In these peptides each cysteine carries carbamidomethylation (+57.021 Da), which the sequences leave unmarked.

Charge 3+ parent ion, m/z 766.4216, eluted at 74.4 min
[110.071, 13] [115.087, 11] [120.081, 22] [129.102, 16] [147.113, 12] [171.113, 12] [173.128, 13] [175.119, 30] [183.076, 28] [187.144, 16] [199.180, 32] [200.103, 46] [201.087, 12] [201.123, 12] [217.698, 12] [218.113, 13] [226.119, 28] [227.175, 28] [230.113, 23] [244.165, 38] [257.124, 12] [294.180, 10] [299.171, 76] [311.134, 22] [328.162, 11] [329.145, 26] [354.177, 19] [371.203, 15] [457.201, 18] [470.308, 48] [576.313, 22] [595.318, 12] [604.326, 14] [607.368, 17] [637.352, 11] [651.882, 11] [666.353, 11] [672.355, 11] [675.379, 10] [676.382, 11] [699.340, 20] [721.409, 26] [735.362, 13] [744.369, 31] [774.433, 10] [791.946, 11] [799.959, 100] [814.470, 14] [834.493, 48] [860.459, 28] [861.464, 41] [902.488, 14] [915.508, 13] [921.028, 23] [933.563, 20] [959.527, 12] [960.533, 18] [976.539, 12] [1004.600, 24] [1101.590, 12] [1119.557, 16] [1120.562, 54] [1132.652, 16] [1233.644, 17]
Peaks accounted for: imm. H = 110.071 | y1 = 175.119 | b2-H2O = 183.076 | b2 = 201.087 | internal-QAG = 257.124 | b3-H2O = 311.134 | internal-AQQ = 328.162 | b3 = 329.145 | internal-PQAG = 354.177 | b4 = 457.201 | y4 = 470.308 | internal-PQAGLQ = 595.318 | y5 = 607.368 | y12²⁺ = 651.882 | b5 = 699.340 | y6 = 721.409 | y15²⁺ = 799.959 | y7 = 834.493 | y16²⁺ = 921.028 | y8 = 933.563 | y17-NH3²⁺ = 976.539 | y9 = 1004.600 | y10 = 1132.652
Top candidate: (ac)-SAQQK(gg)PQAGLQAVLNHPVVR (99%)
Mods: acetylation on the N-terminus and a diglycine remnant of ubiquitin on K5; Molecular formula: C99H165N33O30; Theoretical neutral mass: 2296.2400 Da; Precursor error: +1.3 ppm; Intensity explained: 41%; Cleavages seen: 13 of 19; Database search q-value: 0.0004; Protein: Protein YOP1 (A0A0F7SNJ8); Organism: Phaffia rhodozyma; Precursor neutral mass: 2296.243 Da; Residues the ladder does not order: S1-A2, P6-A8, G9-L10, P17-V19
Looks chimeric with: LGQICVGQVGPQFK [z=2] - y1 = 147.113 | b2 = 171.113 | y2 = 294.180 | b3 = 299.171 | y5 = 576.313 | y6 = 675.379 | y8 = 860.459 | y9 = 959.527 | y10 = 1119.557

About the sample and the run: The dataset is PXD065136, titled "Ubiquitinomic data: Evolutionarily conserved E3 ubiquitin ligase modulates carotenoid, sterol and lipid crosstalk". Species of origin: Phaffia rhodozyma. enzyme=trypsin. Precursors were fragmented using HCD; instrument: Q Exactive HF-X.